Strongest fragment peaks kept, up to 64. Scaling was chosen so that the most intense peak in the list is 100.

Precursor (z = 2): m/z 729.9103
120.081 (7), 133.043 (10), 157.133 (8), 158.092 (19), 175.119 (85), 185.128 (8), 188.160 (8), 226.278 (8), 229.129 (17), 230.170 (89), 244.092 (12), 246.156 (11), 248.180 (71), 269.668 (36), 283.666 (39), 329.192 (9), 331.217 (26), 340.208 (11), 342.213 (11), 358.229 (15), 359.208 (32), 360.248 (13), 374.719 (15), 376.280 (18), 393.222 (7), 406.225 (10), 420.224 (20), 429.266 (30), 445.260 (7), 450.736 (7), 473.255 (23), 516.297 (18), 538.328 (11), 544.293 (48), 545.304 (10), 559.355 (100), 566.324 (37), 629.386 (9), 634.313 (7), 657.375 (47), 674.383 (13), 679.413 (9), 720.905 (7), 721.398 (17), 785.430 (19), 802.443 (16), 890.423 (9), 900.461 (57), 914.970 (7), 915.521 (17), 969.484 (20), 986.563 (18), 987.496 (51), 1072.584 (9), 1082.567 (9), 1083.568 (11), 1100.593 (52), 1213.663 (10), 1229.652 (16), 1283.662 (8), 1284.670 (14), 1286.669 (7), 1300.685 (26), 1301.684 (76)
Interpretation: [TMT6plex]-ENALQDSILAR (firm)
Modifications: a TMT 6/10/11-plex tag on the N-terminus
Mass error: +1.3 ppm
Share of listed intensity explained: 54%
Bonds covered: 8 of 10
Species: Homo sapiens
Neutral mass: 1457.806 Da
Explained peaks:
157.133: AL-CO internal
158.092: y1-NH3
175.119: y1
185.128: AL internal
229.129: y2-NH3
230.170: intact tag
244.092: QD internal
246.156: y2
331.217: a1
342.213: y3-NH3
445.260: a2
473.255: b2
516.297: a3
544.293: b3
559.355: y5
657.375: b4
674.383: y6
720.905: prec-H2O^2
721.398: prec-NH3^2
785.430: b5
802.443: y7
900.461: b6
915.521: y8
969.484: b7-H2O
986.563: y9
987.496: b7
1082.567: b8-H2O
1083.568: b8-H2O M+1
1213.663: b9

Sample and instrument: Sample species: Homo sapiens. Proteins were proteolysed with trypsin. How were the spectra acquired? On Orbitrap Fusion, using HCD.